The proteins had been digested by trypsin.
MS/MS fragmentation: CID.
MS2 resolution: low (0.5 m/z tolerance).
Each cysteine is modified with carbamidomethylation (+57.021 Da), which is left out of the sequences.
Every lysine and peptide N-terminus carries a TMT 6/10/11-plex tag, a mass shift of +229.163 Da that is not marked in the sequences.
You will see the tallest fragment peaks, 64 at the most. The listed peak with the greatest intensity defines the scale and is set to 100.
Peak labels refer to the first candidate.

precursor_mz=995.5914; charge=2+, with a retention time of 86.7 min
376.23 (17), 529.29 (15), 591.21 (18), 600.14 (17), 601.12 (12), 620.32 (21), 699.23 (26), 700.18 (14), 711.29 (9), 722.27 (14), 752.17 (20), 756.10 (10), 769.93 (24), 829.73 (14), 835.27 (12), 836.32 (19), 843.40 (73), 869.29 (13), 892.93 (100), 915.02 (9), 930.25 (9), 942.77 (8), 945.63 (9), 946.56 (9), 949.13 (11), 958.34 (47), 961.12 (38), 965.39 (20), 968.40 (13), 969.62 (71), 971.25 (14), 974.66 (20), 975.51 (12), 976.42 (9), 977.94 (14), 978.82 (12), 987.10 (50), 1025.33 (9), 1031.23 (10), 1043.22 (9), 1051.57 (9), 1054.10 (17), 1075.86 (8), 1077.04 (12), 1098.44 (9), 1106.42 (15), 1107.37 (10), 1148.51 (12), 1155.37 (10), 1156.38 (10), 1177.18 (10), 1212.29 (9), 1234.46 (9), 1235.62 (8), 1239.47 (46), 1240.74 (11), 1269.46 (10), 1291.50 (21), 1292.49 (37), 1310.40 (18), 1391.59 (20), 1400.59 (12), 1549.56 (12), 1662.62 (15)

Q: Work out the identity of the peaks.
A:
| m/z | ion |
|---|---|
| 376.23 | y1 |
| 529.29 | b3 |
| 591.21 | y3 |
| 600.14 | b4 |
| 699.23 | b5 |
| 700.18 | b5 M+1 |
| 722.27 | y4 |
| 756.10 | b6 |
| 835.27 | y5 |
| 843.40 | b7 |
| 1155.37 | b10 |
| 1234.46 | y9 |
| 1235.62 | y9 M+1 |
| 1291.50 | y10 |

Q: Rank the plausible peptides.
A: VLSAVGSAQLLMSQK (confident, 99%)